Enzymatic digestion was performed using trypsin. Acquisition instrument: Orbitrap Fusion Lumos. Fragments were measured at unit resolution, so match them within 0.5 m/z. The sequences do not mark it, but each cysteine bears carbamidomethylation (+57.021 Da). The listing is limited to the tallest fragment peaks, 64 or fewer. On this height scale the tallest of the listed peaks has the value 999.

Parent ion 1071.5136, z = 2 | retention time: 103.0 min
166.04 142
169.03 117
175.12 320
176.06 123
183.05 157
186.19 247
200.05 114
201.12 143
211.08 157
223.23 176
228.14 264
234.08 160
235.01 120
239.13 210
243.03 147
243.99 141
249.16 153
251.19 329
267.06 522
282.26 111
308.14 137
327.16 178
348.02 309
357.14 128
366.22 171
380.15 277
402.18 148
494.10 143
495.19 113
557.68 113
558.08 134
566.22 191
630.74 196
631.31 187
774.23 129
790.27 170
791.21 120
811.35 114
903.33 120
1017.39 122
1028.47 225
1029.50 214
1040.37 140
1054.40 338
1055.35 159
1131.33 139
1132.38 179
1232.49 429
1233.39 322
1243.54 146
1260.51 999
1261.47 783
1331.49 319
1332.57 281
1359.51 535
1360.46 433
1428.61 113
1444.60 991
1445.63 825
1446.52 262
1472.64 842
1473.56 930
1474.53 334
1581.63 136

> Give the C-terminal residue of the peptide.
Serine (S).

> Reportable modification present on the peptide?
None to report.

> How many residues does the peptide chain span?
It contains 19 residues.

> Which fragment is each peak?
1260.51 [b11], 1473.56 [b13 isotope], 1472.64 [b13], 1261.47 [b11 isotope], 1359.51 [b12], 1360.46 [b12 isotope], 186.19 [b2], 630.74 [b11++], 566.22 [b10++], 790.27 [b7], 243.03 [b3], 1243.54 [b11-NH3], 1131.33 [b10], 1017.39 [b9], 903.33 [b8], 169.03 [b2-NH3]

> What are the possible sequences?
{"ANGEFDRLNNEVLHEVQAS": "firm"}

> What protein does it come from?
Inner membrane protein YjcH (yjcH, P0AF54), residues 86 to 104.

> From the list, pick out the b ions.
b2, b3, b7, b8, b9, b10, b11, b12 and b13.